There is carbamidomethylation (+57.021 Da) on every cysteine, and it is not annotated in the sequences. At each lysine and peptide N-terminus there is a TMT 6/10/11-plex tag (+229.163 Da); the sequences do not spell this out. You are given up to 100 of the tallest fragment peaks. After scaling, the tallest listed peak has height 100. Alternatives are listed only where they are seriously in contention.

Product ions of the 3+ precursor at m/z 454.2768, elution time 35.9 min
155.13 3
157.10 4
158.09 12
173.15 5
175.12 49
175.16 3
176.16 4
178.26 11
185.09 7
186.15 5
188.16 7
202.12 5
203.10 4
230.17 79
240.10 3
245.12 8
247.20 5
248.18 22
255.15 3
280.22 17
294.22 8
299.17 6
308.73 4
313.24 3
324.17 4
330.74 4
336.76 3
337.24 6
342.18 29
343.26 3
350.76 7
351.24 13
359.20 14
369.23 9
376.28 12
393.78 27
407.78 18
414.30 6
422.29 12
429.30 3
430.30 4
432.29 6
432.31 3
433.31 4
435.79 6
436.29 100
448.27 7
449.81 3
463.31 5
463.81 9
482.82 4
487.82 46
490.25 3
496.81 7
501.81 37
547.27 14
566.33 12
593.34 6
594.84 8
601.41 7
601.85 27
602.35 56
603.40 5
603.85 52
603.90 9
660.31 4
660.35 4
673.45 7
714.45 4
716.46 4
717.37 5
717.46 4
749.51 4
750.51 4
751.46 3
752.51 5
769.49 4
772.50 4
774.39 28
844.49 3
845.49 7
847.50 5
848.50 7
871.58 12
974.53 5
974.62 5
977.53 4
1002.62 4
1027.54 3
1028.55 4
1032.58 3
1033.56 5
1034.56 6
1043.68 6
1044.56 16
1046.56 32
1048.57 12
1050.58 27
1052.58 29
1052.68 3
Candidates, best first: {"KGGLGMPSR": "99%"}
Modified residues: only the fixed ones; Chemical formula: C53[13C]8H107N15[15N]2O15S; Monoisotopic mass: 1359.8062 Da; Precursor error: +1.7 ppm; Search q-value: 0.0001; Measured neutral mass: 1359.809 Da
Ions assigned: 175.12 = y1+ +R | 359.20 = y3+ +PS | 490.25 = y4+ +M | 547.27 = y5+ +G | 660.35 = y6+ +L | 717.37 = y7+ +G | 774.39 = y8+ +G | 294.22 = b1++ +K | 351.24 = b3++ +GG | 407.78 = b4++ +L | 871.58 = b5+ +G | 436.29 = b5++ | 1002.62 = b6+ +M | 501.81 = b6++ | 158.09 = y1-NH3+ | 245.12 = y2-NH3+ | 342.18 = y3-NH3+ | 974.62 = a6+ | 448.27 = parent-H2O+++ | 230.17 = tag ion

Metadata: The material is from Cricetulus griseus. Sample details: tmt channels: CHO-K1-IgG cells, CHL-YN-IgG cells, lung tissue (triplicates); fraction: 24. Digestion of the proteins employed trypsin. Peptides were fragmented with HCD and the spectra were recorded on Orbitrap Fusion Lumos.